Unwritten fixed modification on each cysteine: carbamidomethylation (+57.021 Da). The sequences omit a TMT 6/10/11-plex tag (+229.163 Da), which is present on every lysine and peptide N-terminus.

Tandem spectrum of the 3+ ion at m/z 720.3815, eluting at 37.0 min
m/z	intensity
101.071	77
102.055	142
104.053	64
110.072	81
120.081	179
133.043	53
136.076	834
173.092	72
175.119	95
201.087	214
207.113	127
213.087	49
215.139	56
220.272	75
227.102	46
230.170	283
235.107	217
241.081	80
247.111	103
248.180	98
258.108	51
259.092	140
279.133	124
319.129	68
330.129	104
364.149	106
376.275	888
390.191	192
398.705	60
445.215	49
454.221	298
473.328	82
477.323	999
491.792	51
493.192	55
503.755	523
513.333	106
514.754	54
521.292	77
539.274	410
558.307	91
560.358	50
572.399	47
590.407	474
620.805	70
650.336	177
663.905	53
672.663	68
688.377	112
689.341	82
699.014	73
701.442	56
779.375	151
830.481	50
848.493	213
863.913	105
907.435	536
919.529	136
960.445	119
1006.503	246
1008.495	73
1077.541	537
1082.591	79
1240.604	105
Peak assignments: 101.07 (Q immonium) | 102.06 (E immonium) | 136.08 (Y immonium) | 173.09 (internal AE-28) | 201.09 (internal AE) | 207.11 (internal AY-28) | 215.14 (internal LT) | 230.17 (cleaved tag) | 235.11 (internal AY) | 241.08 (internal EE-18) | 258.11 (internal QE) | 259.09 (internal EE) | 330.13 (internal AEE) | 364.15 (internal YAE) | 376.28 (y1) | 477.32 (y2) | 493.19 (internal YAEE) | 521.29 (b2) | 572.40 (y3-18) | 590.41 (y3) | 650.34 (b3) | 701.44 (y4-18) | 779.38 (b4) | 830.48 (y5-18) | 848.49 (y5) | 907.44 (b5) | 919.53 (y6) | 1006.50 (b6) | 1077.54 (b7) | 1082.59 (y7) | 1240.60 (b8)
Possible peptides: {"YQEEQVAYAEELTK": "99%"}
Elemental formula: C91[13C]8H153N19[15N]2O32; Calculated mass: 2158.1200 Da; Backbone bonds with an ion: 11 of 13; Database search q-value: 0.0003; From protein: Acetylornithine aminotransferase (argD, A0A6P1ZEB4); Position in protein: 81-94; Organism: Oceanidesulfovibrio marinus; Measured neutral mass: 2158.123 Da

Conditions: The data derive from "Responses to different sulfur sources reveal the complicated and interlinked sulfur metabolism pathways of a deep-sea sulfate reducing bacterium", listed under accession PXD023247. Taxonomy: Oceanidesulfovibrio marinus. The sample: run type: fraction series; strain: CS1; material: cells. Peptides were produced with trypsin as the protease. MS instrument: Q Exactive Plus | fragmentation: HCD.